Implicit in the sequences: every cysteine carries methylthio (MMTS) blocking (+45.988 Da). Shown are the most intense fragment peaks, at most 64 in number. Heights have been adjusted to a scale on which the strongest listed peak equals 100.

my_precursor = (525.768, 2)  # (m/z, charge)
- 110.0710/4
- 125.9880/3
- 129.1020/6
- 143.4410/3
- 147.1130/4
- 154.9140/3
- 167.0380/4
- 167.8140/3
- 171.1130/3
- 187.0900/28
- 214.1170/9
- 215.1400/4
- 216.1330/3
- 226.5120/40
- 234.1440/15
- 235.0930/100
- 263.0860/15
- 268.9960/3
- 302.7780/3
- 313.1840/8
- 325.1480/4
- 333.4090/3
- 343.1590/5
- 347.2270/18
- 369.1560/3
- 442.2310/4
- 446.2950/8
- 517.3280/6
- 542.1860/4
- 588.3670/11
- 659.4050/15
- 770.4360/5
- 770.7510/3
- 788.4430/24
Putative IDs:
1. CLEAAAVLSK (confident, 99%)
Molecular formula: C44H79N11O14S2
Calculated mass: 1049.5249 Da
Matched intensity: 68%
Cleavages seen: 8 of 9
Taxon: Homo sapiens
Neutral mass: 1049.521 Da
Specificity: one end was not made by the enzyme
Fragment matches:
129.1020 → y1-H2O+
147.1130 → y1+
171.1130 → internal AV
214.1170 → internal AAA
216.1330 → y2-H2O+
234.1440 → y2+
235.0930 → a2+
263.0860 → b2+
313.1840 → internal AAAV
343.1590 → internal EAAA
347.2270 → y3+
446.2950 → y4+
517.3280 → y5+
588.3670 → y6+
659.4050 → y7+
770.4360 → y8-H2O+
788.4430 → y8+

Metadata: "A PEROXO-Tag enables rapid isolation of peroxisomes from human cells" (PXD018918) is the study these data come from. Organism of origin: Homo sapiens. The study introduces a peroxisome-targeted 3XHA epitope tag (PEROXO-Tag) and an anti-HA immunoprecipitation workflow for rapid isolation of peroxisomes from HEK293T cells, characterised by proteomics. Sample details: strain: HEK293T; material: whole-cell lysate; extract: none (whole-cell digest); pool: Control-PEROXO and HA-PEROXO cells combined, high pH fractionated. The digesting enzyme was trypsin. Source instrument: Q Exactive HF-X.